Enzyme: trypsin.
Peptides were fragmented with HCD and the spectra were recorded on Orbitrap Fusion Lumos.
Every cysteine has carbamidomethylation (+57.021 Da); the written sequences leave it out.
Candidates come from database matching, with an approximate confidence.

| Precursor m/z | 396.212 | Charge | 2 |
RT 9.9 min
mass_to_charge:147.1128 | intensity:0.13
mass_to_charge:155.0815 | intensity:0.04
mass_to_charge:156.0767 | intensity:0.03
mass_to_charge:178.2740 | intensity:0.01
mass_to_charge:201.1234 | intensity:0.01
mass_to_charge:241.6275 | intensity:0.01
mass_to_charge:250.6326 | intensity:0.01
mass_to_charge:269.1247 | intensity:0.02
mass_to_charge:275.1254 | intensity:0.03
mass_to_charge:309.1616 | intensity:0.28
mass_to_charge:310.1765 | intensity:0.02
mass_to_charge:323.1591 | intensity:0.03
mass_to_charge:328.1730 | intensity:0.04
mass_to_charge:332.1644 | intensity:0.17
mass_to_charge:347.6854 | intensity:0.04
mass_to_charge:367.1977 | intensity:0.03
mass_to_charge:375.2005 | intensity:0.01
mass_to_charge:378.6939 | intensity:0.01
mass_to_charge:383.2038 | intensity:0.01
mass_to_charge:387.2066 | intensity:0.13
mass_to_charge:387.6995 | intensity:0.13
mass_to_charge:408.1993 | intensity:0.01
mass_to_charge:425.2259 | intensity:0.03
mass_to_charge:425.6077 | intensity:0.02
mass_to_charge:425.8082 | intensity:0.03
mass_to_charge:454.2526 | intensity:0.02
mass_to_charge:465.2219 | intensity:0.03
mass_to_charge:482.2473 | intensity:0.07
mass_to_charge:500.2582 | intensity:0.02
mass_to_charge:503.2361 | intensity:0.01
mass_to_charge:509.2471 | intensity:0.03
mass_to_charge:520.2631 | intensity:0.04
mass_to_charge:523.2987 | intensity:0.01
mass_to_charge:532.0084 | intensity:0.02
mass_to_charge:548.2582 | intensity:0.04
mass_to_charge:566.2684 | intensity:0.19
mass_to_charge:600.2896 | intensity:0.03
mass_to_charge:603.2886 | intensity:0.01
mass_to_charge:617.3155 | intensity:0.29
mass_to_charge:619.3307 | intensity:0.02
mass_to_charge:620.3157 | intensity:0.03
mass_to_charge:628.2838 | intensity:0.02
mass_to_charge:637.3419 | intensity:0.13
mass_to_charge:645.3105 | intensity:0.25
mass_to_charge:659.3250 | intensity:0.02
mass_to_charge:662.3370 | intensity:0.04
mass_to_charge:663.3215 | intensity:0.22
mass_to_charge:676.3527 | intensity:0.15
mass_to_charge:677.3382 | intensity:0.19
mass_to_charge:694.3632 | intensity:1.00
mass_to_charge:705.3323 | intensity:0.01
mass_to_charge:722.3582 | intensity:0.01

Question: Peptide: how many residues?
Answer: A total of 7 residues.

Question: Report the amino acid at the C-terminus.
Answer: Lysine, symbol K.

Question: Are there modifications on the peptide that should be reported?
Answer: No, none.

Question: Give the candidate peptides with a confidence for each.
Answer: PGNRGYK
Assignment confidence: firm, 99%

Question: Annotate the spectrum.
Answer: 147.11 y1 | 310.18 y2 | 367.20 y3 | 523.30 y4 | 637.34 y5 | 694.36 y6 | 347.69 y6++ | 155.08 b2 | 269.12 b3 | 425.23 b4 | 482.25 b5 | 241.63 b5++ | 645.31 b6 | 323.16 b6++ | 620.32 y5-NH3 | 677.34 y6-NH3 | 408.20 b4-NH3 | 465.22 b5-NH3 | 628.28 b6-NH3 | 454.25 a5 | 617.32 a6 | 387.21 prec-H2O++ | 387.70 prec-NH3++ | 328.17 int(GNR)

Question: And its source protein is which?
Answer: Pre-mRNA-splicing factor ISY1 homolog (ISY1, Q9ULR0, Homo sapiens), residues 115 to 121 (shared; other genes: 2).

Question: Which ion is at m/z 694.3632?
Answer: At m/z 694.3632 the ion is y6, which denotes the last 6 residues (GNRGYK), charge 1+.